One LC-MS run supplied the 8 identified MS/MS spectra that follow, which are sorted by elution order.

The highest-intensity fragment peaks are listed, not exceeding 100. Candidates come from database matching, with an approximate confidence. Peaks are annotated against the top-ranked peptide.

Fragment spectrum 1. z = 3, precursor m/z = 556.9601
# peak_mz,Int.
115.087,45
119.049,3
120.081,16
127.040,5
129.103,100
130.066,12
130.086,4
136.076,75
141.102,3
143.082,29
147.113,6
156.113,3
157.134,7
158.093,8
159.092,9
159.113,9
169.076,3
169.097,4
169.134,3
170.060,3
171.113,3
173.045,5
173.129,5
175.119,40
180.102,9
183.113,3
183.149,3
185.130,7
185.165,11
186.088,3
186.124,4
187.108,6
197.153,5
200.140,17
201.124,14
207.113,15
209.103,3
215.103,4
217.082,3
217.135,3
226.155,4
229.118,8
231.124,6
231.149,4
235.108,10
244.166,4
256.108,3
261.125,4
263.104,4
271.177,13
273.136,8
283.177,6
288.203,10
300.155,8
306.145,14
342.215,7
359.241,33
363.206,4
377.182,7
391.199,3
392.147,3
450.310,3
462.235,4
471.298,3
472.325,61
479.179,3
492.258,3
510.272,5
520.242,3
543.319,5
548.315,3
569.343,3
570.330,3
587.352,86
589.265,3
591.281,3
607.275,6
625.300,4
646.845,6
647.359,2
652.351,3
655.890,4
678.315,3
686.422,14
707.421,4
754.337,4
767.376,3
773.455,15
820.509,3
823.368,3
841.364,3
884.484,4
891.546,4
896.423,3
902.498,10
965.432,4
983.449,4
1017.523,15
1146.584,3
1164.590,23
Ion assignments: 115.087 -> a2 | 120.081 -> imm. F | 136.076 -> imm. Y | 143.082 -> b2 | 157.134 -> int. LA-CO | 158.093 -> y1-NH3 | 159.113 -> int. SV-CO | 169.097 -> int. SV-H2O | 175.119 -> y1 | 185.130 -> int. LA | 187.108 -> int. SV | 200.140 -> int. AK | 201.124 -> int. DL-CO | 207.113 -> int. AY-CO | 215.103 -> int. VD | 217.082 -> int. ES | 229.118 -> int. DL | 235.108 -> int. AY | 263.104 -> int. FD | 271.177 -> y2-NH3 | 288.203 -> y2 | 300.155 -> int. DLA | 306.145 -> b3 | 342.215 -> y3-NH3 | 359.241 -> y3 | 363.206 -> int. YAK | 377.182 -> b4 | 391.199 -> int. KFD | 392.147 -> int. FDE | 462.235 -> int. AKFD | 472.325 -> y4 | 479.179 -> int. FDES | 510.272 -> int. YAKF | 520.242 -> int. KFDE | 569.343 -> y5-H2O | 570.330 -> y5-NH3 | 587.352 -> y5 | 646.845 -> y11^2+ | 652.351 -> b6 | 686.422 -> y6 | 767.376 -> b7 | 773.455 -> y7 | 884.484 -> y8-H2O | 896.423 -> b8 | 902.498 -> y8 | 965.432 -> b9-H2O | 983.449 -> b9 | 1017.523 -> y9 | 1146.584 -> y10-H2O | 1164.590 -> y10
What it could be:
* AAYAKFDESVDLALR | almost certain
PTMs: none | Mass error: +3.9 ppm | Source protein: Large ribosomal subunit protein uL1 (rplA, A0A0K2G9K8) | Organism: Nitrospira moscoviensis | Neutral mass: 1667.858 Da

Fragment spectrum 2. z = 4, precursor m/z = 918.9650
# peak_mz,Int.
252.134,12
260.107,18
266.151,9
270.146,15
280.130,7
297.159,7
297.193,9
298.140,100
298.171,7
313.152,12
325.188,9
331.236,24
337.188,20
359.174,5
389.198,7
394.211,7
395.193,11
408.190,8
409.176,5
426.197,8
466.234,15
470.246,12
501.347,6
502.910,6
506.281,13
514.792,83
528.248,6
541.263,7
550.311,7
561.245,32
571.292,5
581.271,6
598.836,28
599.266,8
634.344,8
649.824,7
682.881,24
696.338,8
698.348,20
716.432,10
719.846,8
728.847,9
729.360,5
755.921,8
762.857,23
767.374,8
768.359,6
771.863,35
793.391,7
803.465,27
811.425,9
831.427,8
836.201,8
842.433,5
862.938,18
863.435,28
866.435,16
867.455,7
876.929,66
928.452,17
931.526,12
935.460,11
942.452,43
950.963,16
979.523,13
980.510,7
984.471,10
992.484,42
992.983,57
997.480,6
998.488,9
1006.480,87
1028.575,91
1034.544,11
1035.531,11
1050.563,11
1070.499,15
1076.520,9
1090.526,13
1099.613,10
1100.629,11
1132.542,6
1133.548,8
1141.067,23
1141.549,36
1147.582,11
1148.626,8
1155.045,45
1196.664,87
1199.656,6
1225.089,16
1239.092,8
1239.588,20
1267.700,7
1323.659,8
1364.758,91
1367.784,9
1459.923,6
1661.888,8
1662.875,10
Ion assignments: 260.107 -> int. MQ | 266.151 -> int. PAP | 280.130 -> int. PAE-H2O | 297.159 -> int. QPA | 298.140 -> int. PAE | 313.152 -> int. PQS | 331.236 -> y3 | 337.188 -> int. PAPA | 359.174 -> b6^2+ | 389.198 -> b3 | 394.211 -> int. PAPQ | 395.193 -> int. PAEP | 426.197 -> int. QPAE | 466.234 -> int. PAEPA | 470.246 -> int. PLMQ | 506.281 -> y10-NH3^2+ | 514.792 -> y10^2+ | 550.311 -> y11^2+ | 561.245 -> b5 | 598.836 -> y12^2+ | 682.881 -> y14^2+ | 716.432 -> y7 | 762.857 -> b14-H2O^2+ | 771.863 -> b14^2+ | 803.465 -> y8 | 876.929 -> b16^2+ | 931.526 -> y9 | 942.452 -> b17^2+ | 992.484 -> b8 | 997.480 -> b18-H2O^2+ | 1006.480 -> b18^2+ | 1028.575 -> y10 | 1090.526 -> b20^2+ | 1099.613 -> y11 | 1147.582 -> y33^3+ | 1155.045 -> b21^2+ | 1196.664 -> y12 | 1239.092 -> b23^2+ | 1239.588 -> b23^2+ 13C | 1267.700 -> y13 | 1364.758 -> y14 | 1661.888 -> y17
What it could be:
* TMRGDRFQFTGASSPLMQPAEPAPAPQSSQAVLAK | almost certain
PTMs: none | Mass error: +3.3 ppm | Source protein: OmpA-like domain-containing protein (NITMOv2_0169, A0A0K2G6X2) | Organism: Nitrospira moscoviensis | Neutral mass: 3671.831 Da

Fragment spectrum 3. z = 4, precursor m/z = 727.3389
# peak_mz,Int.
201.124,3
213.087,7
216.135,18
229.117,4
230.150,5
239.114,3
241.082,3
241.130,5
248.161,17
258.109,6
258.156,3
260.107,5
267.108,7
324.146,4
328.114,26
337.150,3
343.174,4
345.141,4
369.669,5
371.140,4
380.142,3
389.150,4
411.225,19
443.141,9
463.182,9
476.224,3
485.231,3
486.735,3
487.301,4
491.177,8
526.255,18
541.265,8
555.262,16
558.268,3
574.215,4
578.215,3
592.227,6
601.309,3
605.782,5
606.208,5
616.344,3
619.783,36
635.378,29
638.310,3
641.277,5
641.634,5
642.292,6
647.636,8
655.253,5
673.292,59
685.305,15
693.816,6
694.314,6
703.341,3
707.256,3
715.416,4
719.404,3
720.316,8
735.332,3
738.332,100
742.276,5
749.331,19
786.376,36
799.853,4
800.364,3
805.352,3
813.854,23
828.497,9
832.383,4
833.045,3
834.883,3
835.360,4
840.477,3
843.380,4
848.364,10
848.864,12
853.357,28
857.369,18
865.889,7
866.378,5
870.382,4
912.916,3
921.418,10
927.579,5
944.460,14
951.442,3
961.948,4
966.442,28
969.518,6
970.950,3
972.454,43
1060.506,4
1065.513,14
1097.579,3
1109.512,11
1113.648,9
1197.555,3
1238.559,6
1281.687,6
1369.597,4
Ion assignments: 201.124 -> int. DL-CO | 213.087 -> int. DP | 216.135 -> int. SK | 229.117 -> int. DL | 230.150 -> y2-H2O | 239.114 -> int. HE-CO | 241.130 -> b2-NH3 | 248.161 -> y2 | 258.109 -> int. QE | 258.156 -> b2 | 260.107 -> int. MQ | 267.108 -> int. HE | 324.146 -> int. WH | 328.114 -> int. DPD | 337.150 -> b6^2+ | 343.174 -> int. REG | 345.141 -> int. QES | 369.669 -> y6^2+ | 371.140 -> int. EMQ-H2O | 389.150 -> int. EMQ | 411.225 -> y3 | 443.141 -> int. DPDD | 486.735 -> b8^2+ | 491.177 -> int. PDDY | 526.255 -> y4 | 555.262 -> b9^2+ | 558.268 -> b5 | 592.227 -> int. PDDYT | 619.783 -> b10^2+ | 641.277 -> y5 | 647.636 -> b16^3+ | 673.292 -> b6 | 685.305 -> b11^2+ | 720.316 -> y6-H2O | 738.332 -> y6 | 749.331 -> b12^2+ | 786.376 -> b7 | 813.854 -> b13^2+ | 848.364 -> b14-H2O^2+ | 848.864 -> b14-NH3^2+ | 853.357 -> y7 | 857.369 -> b14^2+ | 921.418 -> b15^2+ | 944.460 -> a8 | 961.948 -> b16-H2O^2+ | 966.442 -> y8 | 970.950 -> b16^2+ | 972.454 -> b8 | 1065.513 -> y9 | 1109.512 -> b9 | 1238.559 -> b10 | 1369.597 -> b11
What it could be:
* TREGNDLWHEMQESKVIDPDDYTK | almost certain
PTMs: none | Mass error: +2.6 ppm | Source protein: ATP synthase subunit beta (atpD, A0A0K2G7Z8) | Organism: Nitrospira moscoviensis | Neutral mass: 2905.326 Da

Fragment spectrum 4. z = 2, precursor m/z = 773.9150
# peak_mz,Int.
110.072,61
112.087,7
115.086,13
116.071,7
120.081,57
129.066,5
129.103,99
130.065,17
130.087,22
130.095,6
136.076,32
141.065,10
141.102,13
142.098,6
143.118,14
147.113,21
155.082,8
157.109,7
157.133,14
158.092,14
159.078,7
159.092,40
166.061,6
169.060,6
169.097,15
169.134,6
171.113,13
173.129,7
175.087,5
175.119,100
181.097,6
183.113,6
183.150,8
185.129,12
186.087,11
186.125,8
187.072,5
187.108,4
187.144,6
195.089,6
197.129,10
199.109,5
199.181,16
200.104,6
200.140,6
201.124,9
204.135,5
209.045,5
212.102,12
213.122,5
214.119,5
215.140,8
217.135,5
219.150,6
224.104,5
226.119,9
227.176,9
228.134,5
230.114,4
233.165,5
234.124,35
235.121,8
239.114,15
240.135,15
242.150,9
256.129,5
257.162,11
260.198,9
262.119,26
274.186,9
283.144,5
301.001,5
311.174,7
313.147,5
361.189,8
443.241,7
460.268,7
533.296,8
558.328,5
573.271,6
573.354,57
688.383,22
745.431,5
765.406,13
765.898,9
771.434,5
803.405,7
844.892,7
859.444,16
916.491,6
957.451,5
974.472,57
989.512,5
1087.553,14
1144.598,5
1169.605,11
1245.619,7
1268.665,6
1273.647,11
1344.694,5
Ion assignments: 112.087 -> imm. R-NH3 | 120.081 -> imm. F | 157.109 -> y1-H2O | 158.092 -> y1-NH3 | 159.092 -> imm. W | 175.119 -> y1 | 186.125 -> int. VN-CO | 214.119 -> int. VN | 234.124 -> a2 | 257.162 -> y2-NH3 | 262.119 -> b2 | 274.186 -> y2 | 361.189 -> b3 | 443.241 -> y3-NH3 | 460.268 -> y3 | 573.354 -> y4 | 688.383 -> y5 | 765.406 -> p-NH3^2+ | 803.405 -> y6 | 859.444 -> b7 | 916.491 -> y7 | 957.451 -> b8-NH3 | 974.472 -> b8 | 1087.553 -> b9 | 1169.605 -> y9-NH3 | 1268.665 -> y10-NH3 | 1273.647 -> b10
What it could be:
* NFVNRIDDIWVR | almost certain
PTMs: none | Mass error: +6.6 ppm | Source protein: Putative Nitrite oxidoreductase, cytochrome c containing membrane subunit (NITMOv2_3640, A0A0K2GHE3) | Organism: Nitrospira moscoviensis | Neutral mass: 1545.815 Da

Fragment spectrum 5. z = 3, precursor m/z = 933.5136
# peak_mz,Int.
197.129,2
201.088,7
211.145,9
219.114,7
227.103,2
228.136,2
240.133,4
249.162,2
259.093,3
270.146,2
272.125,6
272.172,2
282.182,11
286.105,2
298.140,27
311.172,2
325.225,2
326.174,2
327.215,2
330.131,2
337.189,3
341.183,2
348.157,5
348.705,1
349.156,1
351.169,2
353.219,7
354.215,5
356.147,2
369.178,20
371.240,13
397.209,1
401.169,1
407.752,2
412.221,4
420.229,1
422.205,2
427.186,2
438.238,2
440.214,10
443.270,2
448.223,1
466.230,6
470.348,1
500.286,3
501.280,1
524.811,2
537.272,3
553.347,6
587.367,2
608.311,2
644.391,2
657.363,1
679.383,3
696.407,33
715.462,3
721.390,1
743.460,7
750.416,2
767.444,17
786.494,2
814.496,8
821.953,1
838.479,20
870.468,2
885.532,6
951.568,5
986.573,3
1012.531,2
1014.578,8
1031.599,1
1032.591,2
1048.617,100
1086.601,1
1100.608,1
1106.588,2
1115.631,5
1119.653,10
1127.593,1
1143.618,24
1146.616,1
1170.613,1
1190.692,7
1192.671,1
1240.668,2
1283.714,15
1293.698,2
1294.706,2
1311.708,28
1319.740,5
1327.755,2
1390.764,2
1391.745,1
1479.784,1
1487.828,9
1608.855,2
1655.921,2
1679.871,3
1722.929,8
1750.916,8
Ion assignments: 197.129 -> int. PV | 201.088 -> int. AE | 211.145 -> int. PL | 227.103 -> int. EP | 228.136 -> int. GVA | 240.133 -> int. APA | 259.093 -> int. EE | 272.125 -> int. AAE | 282.182 -> int. APL | 298.140 -> int. EPA | 326.174 -> int. PVE | 327.215 -> b3 | 330.131 -> int. AEE | 337.189 -> int. PAPA | 348.705 -> y6^2+ | 353.219 -> int. AAPL | 354.215 -> y3-NH3 | 356.147 -> int. EEP | 369.178 -> int. APAE | 371.240 -> y3 | 397.209 -> int. APVE | 401.169 -> int. AAEE | 407.752 -> b8^2+ | 427.186 -> int. AEEP | 440.214 -> int. PAEAA | 443.270 -> b9^2+ | 466.230 -> int. PAPAE | 500.286 -> y4 | 524.811 -> y10^2+ | 537.272 -> int. PAPAEA | 587.367 -> b5 | 644.391 -> b6 | 679.383 -> y6-NH3 | 696.407 -> y6 | 715.462 -> a7 | 743.460 -> b7 | 750.416 -> y7-NH3 | 767.444 -> y7 | 814.496 -> b8 | 838.479 -> y8 | 885.532 -> b9 | 951.568 -> y9 | 1014.578 -> b10 | 1031.599 -> y10-NH3 | 1048.617 -> y10 | 1106.588 -> y23^2+ | 1115.631 -> a11 | 1119.653 -> y11 | 1143.618 -> b11 | 1190.692 -> y12 | 1240.668 -> b12 | 1283.714 -> a13 | 1293.698 -> b13-H2O | 1294.706 -> b13-H2O 13C | 1311.708 -> b13 | 1319.740 -> y13 | 1390.764 -> y14 | 1391.745 -> b14-NH3 | 1479.784 -> b15 | 1487.828 -> y15 | 1608.855 -> b16 | 1655.921 -> y17 | 1679.871 -> b17 | 1722.929 -> a18 | 1750.916 -> b18
What it could be:
* AVRFLGVAAEEPAPAEAAPLAAPVEPVR | almost certain
PTMs: none | Mass error: +2.3 ppm | Source protein: Uncharacterized protein (NITMOv2_0186, A0A0K2G6M7) | Organism: Nitrospira moscoviensis | Neutral mass: 2797.519 Da

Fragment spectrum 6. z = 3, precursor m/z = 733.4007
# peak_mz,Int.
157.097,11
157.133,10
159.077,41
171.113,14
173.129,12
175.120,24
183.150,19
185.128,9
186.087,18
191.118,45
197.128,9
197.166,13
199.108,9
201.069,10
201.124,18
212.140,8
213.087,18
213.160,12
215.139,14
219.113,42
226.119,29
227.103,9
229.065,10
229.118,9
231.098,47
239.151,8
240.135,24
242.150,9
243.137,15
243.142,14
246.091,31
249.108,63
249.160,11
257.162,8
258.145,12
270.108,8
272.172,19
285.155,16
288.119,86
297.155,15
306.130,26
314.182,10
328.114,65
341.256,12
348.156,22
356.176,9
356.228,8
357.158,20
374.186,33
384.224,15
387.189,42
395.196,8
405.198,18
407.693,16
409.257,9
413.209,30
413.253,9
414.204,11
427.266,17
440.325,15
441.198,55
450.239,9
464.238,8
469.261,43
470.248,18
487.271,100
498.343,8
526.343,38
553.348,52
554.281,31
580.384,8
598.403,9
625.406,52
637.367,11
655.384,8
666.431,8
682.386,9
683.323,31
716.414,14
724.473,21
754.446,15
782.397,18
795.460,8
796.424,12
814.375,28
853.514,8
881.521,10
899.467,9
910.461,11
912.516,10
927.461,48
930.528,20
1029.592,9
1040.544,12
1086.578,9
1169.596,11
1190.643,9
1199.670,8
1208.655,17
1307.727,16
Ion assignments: 229.065 -> b2-NH3 | 231.098 -> y2-H2O | 240.135 -> int. VGT-H2O | 246.091 -> b2 | 249.108 -> y2 | 258.145 -> int. VGT | 285.155 -> int. VGQ | 288.119 -> y3-H2O | 306.130 -> y3 | 314.182 -> int. GQK | 328.114 -> int. PDD | 341.256 -> int. KLV | 356.176 -> b3-H2O | 356.228 -> int. NKL | 357.158 -> b3-NH3 | 374.186 -> b3 | 387.189 -> y4-H2O | 405.198 -> y4 | 407.693 -> b7^2+ | 413.253 -> int. VGQK | 427.266 -> int. GQKL | 440.325 -> int. KLVV | 441.198 -> int. LPDD | 464.238 -> b8^2+ | 469.261 -> b4-H2O | 470.248 -> b4-NH3 | 487.271 -> b4 | 554.281 -> int. PDDII | 683.323 -> int. PDDIIE | 814.375 -> b7 | 899.467 -> a8 | 912.516 -> y9-H2O | 927.461 -> b8 | 930.528 -> y9 | 1029.592 -> y10 | 1040.544 -> b9 | 1169.596 -> b10
What it could be:
* MNKLPDDIIEVGQKLVVGTE | almost certain
PTMs: none | Mass error: +6.3 ppm | Source protein: LysM domain-containing protein (NITMOv2_2298, A0A0K2GCW8) | Organism: Nitrospira moscoviensis | Neutral mass: 2197.180 Da

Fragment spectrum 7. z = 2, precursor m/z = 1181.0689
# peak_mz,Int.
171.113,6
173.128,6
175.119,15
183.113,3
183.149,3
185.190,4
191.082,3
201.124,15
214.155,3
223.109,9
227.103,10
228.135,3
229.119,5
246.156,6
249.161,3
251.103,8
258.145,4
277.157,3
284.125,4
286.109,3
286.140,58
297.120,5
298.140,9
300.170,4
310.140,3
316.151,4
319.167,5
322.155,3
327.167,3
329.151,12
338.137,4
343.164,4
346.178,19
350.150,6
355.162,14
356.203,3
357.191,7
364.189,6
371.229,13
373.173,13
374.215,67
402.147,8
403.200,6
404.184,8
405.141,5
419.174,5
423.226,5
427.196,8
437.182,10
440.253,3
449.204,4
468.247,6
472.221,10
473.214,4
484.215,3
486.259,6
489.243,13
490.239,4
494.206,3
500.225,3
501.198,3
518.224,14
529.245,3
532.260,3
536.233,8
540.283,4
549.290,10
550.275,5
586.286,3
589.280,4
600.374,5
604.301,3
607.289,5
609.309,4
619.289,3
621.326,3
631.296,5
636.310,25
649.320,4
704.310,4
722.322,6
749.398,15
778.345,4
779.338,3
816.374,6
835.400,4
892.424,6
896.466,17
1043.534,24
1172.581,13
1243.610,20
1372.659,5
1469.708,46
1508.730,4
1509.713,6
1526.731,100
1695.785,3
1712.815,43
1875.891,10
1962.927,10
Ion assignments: 171.113 -> b2 | 173.128 -> int. IS-CO | 175.119 -> y1 | 183.113 -> int. IS-H2O | 201.124 -> int. IS | 223.109 -> int. SY-CO | 227.103 -> int. PE | 229.119 -> int. DI | 246.156 -> y2 | 251.103 -> int. SY | 258.145 -> a3 | 284.125 -> int. GPE | 286.140 -> b3 | 298.140 -> int. PEA | 316.151 -> int. DIS | 322.155 -> int. YW-CO | 346.178 -> int. ISY-H2O | 350.150 -> int. YW | 355.162 -> int. GPEA | 356.203 -> y3-H2O | 357.191 -> y3-NH3 | 364.189 -> int. ISY | 373.173 -> int. GDIS | 374.215 -> y3 | 419.174 -> int. SYW-H2O | 437.182 -> int. SYW | 468.247 -> b5-H2O | 472.221 -> y4-NH3 | 486.259 -> b5 | 489.243 -> y4 | 494.206 -> int. SYWG | 619.289 -> y5-NH3 | 621.326 -> a6 | 636.310 -> y5 | 649.320 -> b6 | 749.398 -> y6 | 835.400 -> b7 | 892.424 -> b8 | 896.466 -> y7 | 1043.534 -> y8 | 1172.581 -> y9 | 1243.610 -> y10 | 1372.659 -> y11 | 1469.708 -> y12 | 1508.730 -> y13-H2O | 1509.713 -> y13-NH3 | 1526.731 -> y13 | 1695.785 -> y14-NH3 | 1712.815 -> y14 | 1875.891 -> y15 | 1962.927 -> y16
What it could be:
* LGDISYWGPEAEFFIFDQAR | almost certain
PTMs: none | Mass error: +5.0 ppm | Source protein: Glutamine synthetase (glnA, A0A0K2G9R8) | Organism: Nitrospira moscoviensis | Neutral mass: 2360.123 Da

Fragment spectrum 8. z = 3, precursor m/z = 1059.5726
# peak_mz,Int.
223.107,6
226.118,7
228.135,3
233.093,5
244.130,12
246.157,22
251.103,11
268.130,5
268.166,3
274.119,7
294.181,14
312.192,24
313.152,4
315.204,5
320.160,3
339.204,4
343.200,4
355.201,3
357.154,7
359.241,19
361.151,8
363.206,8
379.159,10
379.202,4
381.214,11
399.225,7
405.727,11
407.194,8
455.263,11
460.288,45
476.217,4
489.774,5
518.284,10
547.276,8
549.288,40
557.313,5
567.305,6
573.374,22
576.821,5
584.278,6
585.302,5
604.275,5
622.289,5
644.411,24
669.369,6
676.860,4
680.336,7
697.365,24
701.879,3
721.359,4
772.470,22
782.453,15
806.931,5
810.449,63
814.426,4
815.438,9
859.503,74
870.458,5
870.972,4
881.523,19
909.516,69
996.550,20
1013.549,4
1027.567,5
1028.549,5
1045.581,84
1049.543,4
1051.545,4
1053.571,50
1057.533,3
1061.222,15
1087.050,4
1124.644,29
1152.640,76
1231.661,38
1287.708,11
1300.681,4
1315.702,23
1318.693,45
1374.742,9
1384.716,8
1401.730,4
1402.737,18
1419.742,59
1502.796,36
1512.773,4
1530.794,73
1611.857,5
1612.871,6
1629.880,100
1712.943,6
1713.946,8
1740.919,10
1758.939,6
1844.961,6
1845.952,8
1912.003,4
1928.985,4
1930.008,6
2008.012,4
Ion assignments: 223.107 -> int. YS-CO | 226.118 -> int. QP | 228.135 -> int. NL | 233.093 -> int. YS-H2O | 244.130 -> int. VSG | 246.157 -> y2 | 251.103 -> int. YS | 274.119 -> int. SW | 294.181 -> int. PIT-H2O | 312.192 -> int. PIT | 313.152 -> b3-H2O | 320.160 -> int. GVY | 339.204 -> int. QPI | 343.200 -> int. VSGV | 359.241 -> y3 | 361.151 -> int. YSQ-H2O | 379.159 -> int. YSQ | 399.225 -> int. PITS | 405.727 -> b7-NH3^2+ | 407.194 -> int. SGVY | 455.263 -> b8-NH3^2+ | 460.288 -> y4 | 476.217 -> int. YSQP | 573.374 -> y5 | 576.821 -> b11-NH3^2+ | 584.278 -> b5-NH3 | 585.302 -> int. PITSW | 644.411 -> y6 | 697.365 -> b6-NH3 | 772.470 -> y7 | 806.931 -> y14-NH3^2+ | 810.449 -> b7-NH3 | 814.426 -> b15-NH3^2+ | 815.438 -> y14^2+ | 859.503 -> y8 | 870.972 -> b16-NH3^2+ | 909.516 -> b8-NH3 | 996.550 -> b9-NH3 | 1027.567 -> y9-H2O | 1028.549 -> y9-NH3 | 1045.581 -> y9 | 1053.571 -> p-H2O^3+ | 1152.640 -> b11-NH3 | 1231.661 -> y10 | 1300.681 -> y11-H2O | 1315.702 -> b12-NH3 | 1318.693 -> y11 | 1402.737 -> b13-NH3 | 1530.794 -> b14-NH3 | 1611.857 -> y14-H2O | 1612.871 -> y14-H2O 13C | 1629.880 -> y14 | 1740.919 -> b16-NH3 | 1844.961 -> y16 | 1845.952 -> y16 13C
What it could be:
* QTTRNLIVSGVYSQPITSWWSQALTLAR | almost certain
PTMs: none | Mass error: +5.7 ppm | Source protein: Putative Vitamin B12 transporter BtuB (NITMOv2_1830, A0A0K2GBC1) | Organism: Nitrospira moscoviensis | Neutral mass: 3175.696 Da

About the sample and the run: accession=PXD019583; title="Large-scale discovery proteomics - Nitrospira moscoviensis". Sample species: Nitrospira moscoviensis. Conditions of this sample: strain: M-1; genome: NZ_CP011801.1; material: cells; medium: NOB mineral salts medium with nitrite; setting: membrane bioreactor, steady state; extract: membrane protein fraction (DDM solubilised). Enzyme: trypsin. The mass spectrometer was Q Exactive.